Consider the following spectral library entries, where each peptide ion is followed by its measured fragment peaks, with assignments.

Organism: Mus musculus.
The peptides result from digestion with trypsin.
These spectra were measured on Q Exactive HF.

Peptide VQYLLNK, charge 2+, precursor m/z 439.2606
129.102   100 = y1-H2O
261.156   79 = y2
117.103   77
277.154   67
249.160   63
147.113   51 = y1
374.240   49 = y3
228.135   48 = b2
211.108   42 = b2-NH3
185.165   38
226.118   35
259.165   35
244.129   35 = y2-NH3
136.076   34 = imm Y
194.081   29
181.097   27
487.324   22 = y4
110.072   20
175.119   19
405.213   19 = int QYL
105.066   18
209.091   18
120.081   17
143.118   15
216.081   15
232.077   14
171.113   14
650.390   13 = y5
458.307   12
665.303   12
761.418   11 = y6-NH3
480.184   10
595.371   9
388.190   9
365.218   9
274.119   8
391.199   8 = b3
129.092   8
253.093   8
173.129   7
434.233   7
184.108   7
200.139   7 = a2
359.237   7
247.109   7
159.092   6
357.219   6
292.129   6
339.201   6
387.204   6
101.071   6 = imm Q
152.071   6
246.123   5
243.145   5 = y2-H2O
251.148   5
264.131   5
414.720   5
374.187   5
115.087   5
146.936   5
213.160   4
202.642   4
129.066   4
199.181   4
How sure: high